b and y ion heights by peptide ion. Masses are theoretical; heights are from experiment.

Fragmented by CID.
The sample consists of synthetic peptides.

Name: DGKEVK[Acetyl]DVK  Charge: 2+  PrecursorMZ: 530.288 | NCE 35
(173.056) 10 = b2
(246.181) 460 = y2
(265.134) 20 = b5++
(301.151) 30 = b3
(361.208) 40 = y3
(407.701) 10 = b7++
(430.193) 240 = b4
(444.263) 120 = y7++
(457.235) 30 = b8++
(472.774) 1000 = y8++
(630.382) 160 = y5
(699.367) 140 = b6
(759.425) 350 = y6
(814.394) 720 = b7
(913.463) 170 = b8

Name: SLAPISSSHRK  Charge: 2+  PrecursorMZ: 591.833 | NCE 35
(201.123) 50 = b2
(272.160) 30 = b3
(303.214) 20 = y2
(351.188) 30 = y6++
(369.213) 20 = b4
(407.730) 10 = y7++
(440.273) 20 = y3
(456.257) 1000 = y8++
(482.297) 60 = b5
(491.775) 500 = y9++
(518.780) 40 = b10++
(527.305) 100 = y4
(548.317) 10 = y10++
(569.329) 20 = b6
(614.337) 60 = y5
(701.369) 180 = y6
(814.453) 30 = y7
(911.506) 250 = y8
(982.543) 40 = y9
(1036.553) 20 = b10

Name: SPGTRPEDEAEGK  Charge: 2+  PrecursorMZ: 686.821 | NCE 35
(204.134) 160 = y2
(298.661) 30 = b6++
(324.645) 20 = y6++
(333.177) 60 = y3
(343.161) 50 = b4
(404.214) 240 = y4
(437.693) 30 = y8++
(485.217) 30 = b9++
(499.262) 220 = b5
(515.744) 210 = y9++
(520.736) 120 = b10++
(533.257) 730 = y5
(566.267) 150 = y10++
(585.257) 140 = b11++
(594.778) 470 = y11++
(596.315) 60 = b6
(613.768) 120 = b12++
(643.305) 110 = y12++
(648.284) 320 = y6
(725.358) 300 = b7
(840.385) 940 = b8
(874.379) 240 = y8
(969.427) 370 = b9
(1030.480) 10 = y9
(1040.464) 490 = b10
(1131.528) 40 = y10
(1169.507) 1000 = b11
(1188.549) 30 = y11
(1226.528) 320 = b12

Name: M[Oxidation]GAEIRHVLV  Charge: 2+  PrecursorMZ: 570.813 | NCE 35
(205.064) 30 = b2
(231.170) 50 = y2
(276.101) 30 = b3
(405.144) 40 = b4
(406.198) 150 = b7++
(455.732) 870 = b8++
(467.298) 30 = y4
(468.785) 20 = y8++
(497.296) 20 = y9++
(512.274) 1000 = b9++
(518.228) 20 = b5
(623.399) 70 = y5
(674.329) 30 = b6
(736.483) 70 = y6
(811.388) 130 = b7
(865.525) 70 = y7
(910.456) 100 = b8
(936.562) 10 = y8

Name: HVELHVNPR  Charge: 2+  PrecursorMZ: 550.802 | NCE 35
(175.119) 54 = y1
(237.135) 304 = b2
(243.145) 22 = y4++
(272.172) 65 = y2
(311.675) 22 = y5++
(366.177) 65 = b3
(368.217) 43 = y6++
(386.215) 130 = y3
(415.219) 22 = b7++
(432.738) 33 = y7++
(463.746) 33 = b8++
(479.261) 152 = b4
(482.272) 326 = y8++
(485.283) 217 = y4
(616.320) 87 = b5
(622.342) 293 = y5
(715.389) 76 = b6
(735.426) 250 = y6
(829.432) 87 = b7
(864.469) 1000 = y7
(926.484) 33 = b8
(963.537) 130 = y8

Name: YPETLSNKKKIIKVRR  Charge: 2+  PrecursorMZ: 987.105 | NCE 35
(331.220) 20 = y2
(390.166) 20 = b3
(430.288) 20 = y3
(491.214) 10 = b4
(558.383) 70 = y4
(584.922) 30 = y9++
(604.298) 50 = b5
(641.943) 40 = y10++
(671.468) 60 = y5
(685.459) 50 = y11++
(691.330) 10 = b6
(742.001) 80 = y12++
(784.552) 100 = y6
(792.525) 1000 = y13++
(805.373) 60 = b7
(821.998) 40 = b14++
(857.047) 720 = y14++
(900.049) 270 = b15++
(905.573) 140 = y15++
(912.647) 120 = y7
(933.468) 140 = b8
(1040.741) 90 = y8
(1061.563) 120 = b9
(1168.836) 110 = y9
(1189.658) 90 = b10
(1282.879) 20 = y10
(1302.742) 120 = b11
(1369.911) 50 = y11
(1415.826) 170 = b12
(1543.921) 50 = b13
(1642.989) 70 = b14
(1799.090) 600 = b15

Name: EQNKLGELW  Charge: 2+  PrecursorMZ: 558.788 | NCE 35
(205.097) 825 = y1
(258.108) 63 = b2
(318.181) 1000 = y2
(430.237) 32 = y7++
(447.224) 190 = y3
(456.743) 79 = b8++
(494.267) 16 = y8++
(500.246) 63 = b4
(504.245) 714 = y4
(613.330) 48 = b5
(617.329) 810 = y5
(670.352) 32 = b6
(745.424) 159 = y6
(799.394) 159 = b7
(859.467) 286 = y7
(912.479) 317 = b8

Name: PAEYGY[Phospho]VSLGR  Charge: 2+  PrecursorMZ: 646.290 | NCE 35
(232.140) 110 = y2
(266.166) 10 = y5++
(298.140) 110 = b3
(345.224) 180 = y3
(387.681) 50 = y6++
(416.192) 20 = y7++
(432.257) 1000 = y4
(461.203) 40 = b4
(497.723) 100 = y8++
(518.225) 70 = b5
(531.325) 460 = y5
(562.245) 120 = y9++
(597.763) 360 = y10++
(761.254) 220 = b6
(774.355) 30 = y6
(831.376) 30 = y7
(860.323) 350 = b7
(947.355) 30 = b8
(994.439) 440 = y8
(1060.439) 60 = b9
(1117.460) 40 = b10
(1123.482) 210 = y9
(1194.519) 190 = y10

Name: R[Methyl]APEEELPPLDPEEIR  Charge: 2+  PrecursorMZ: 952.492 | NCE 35
(288.203) 30 = y2
(417.246) 30 = y3
(468.257) 10 = b4
(468.743) 10 = b8++
(597.299) 30 = b5
(643.341) 850 = y5
(726.342) 40 = b6
(839.426) 60 = b7
(936.479) 20 = b8
(1065.557) 40 = y9
(1146.615) 10 = b10
(1178.642) 30 = y10
(1261.642) 1000 = b11
(1307.684) 20 = y11
(1436.727) 10 = y12
(1616.780) 20 = b14
(1662.822) 10 = y14

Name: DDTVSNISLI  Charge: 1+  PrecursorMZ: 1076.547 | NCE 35
(431.177) 10 = b4
(445.302) 10 = y4
(559.345) 30 = y5
(632.252) 40 = b6
(646.377) 90 = y6
(745.336) 1000 = b7
(832.368) 290 = b8
(846.493) 50 = y8
(945.452) 660 = b9
(961.520) 80 = y9

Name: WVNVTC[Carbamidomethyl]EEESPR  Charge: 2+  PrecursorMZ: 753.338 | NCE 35
(272.172) 90 = y2
(286.155) 130 = b2
(359.204) 220 = y3
(400.198) 250 = b3
(488.246) 90 = y4
(499.266) 180 = b4
(504.209) 10 = y8++
(600.314) 90 = b5
(610.764) 90 = y10++
(617.289) 120 = y5
(660.298) 30 = y11++
(746.332) 110 = y6
(889.387) 60 = b7
(906.362) 380 = y7
(1007.410) 1000 = y8
(1018.430) 50 = b8
(1106.478) 190 = y9
(1147.472) 130 = b9
(1220.521) 680 = y10
(1234.505) 70 = b10
(1319.590) 20 = y11
(1331.557) 20 = b11